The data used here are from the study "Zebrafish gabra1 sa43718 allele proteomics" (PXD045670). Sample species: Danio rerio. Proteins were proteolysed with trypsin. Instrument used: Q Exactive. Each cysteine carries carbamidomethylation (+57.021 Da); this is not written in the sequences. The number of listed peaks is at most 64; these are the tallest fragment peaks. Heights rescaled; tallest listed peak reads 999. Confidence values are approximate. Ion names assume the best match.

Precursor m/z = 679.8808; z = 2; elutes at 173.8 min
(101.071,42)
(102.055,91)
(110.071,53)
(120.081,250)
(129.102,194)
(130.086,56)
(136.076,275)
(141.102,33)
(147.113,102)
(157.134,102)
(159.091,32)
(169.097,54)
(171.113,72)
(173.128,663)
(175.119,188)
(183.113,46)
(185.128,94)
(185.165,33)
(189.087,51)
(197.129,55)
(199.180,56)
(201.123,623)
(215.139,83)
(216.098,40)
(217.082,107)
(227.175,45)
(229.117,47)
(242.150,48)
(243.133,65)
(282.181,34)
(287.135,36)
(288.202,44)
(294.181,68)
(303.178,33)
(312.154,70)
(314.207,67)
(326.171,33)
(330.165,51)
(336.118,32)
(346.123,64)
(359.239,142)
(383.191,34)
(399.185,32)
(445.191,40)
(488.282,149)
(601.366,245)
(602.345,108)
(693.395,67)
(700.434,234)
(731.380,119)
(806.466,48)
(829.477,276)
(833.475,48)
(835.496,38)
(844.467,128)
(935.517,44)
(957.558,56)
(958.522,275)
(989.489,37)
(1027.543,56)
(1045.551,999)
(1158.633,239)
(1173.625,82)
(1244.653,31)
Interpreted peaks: 102.06 = Imm-E, 173.13 = a2, 175.12 = y1, 183.11 = b2-H2O, 189.09 = internal-SE-CO, 199.18 = internal-LI-CO, 201.12 = b2, 215.14 = internal-LE-CO, 217.08 = internal-SE, 227.18 = internal-LI, 229.12 = internal-EV, 243.13 = internal-LE, 288.20 = y2, 312.15 = internal-ISE-H2O, 314.21 = b3, 330.17 = internal-ISE, 346.12 = internal-SEE, 359.24 = y3, 445.19 = internal-SEEV, 488.28 = y4, 601.37 = y5, 700.43 = y6, 829.48 = y7, 958.52 = y8, 1027.54 = y9-H2O, 1045.55 = y9, 1158.63 = y10
Best candidate: SLISEEVLEALR
Match confidence: 99%
Modifications: none
Elemental formula: C59H103N15O21
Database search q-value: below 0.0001
Protein match: Relaxin-3 (rln3a, Q2VT45)
Residues: 110-121
Neutral mass: 1357.747 Da
Another precursor seems to contribute: LASELLEWIQR, charge 2, m/z 679.38; its peaks: 185.13 = b2, 303.18 = y2, 602.35 = y4, 731.38 = y5, 844.47 = y6, 1173.63 = y9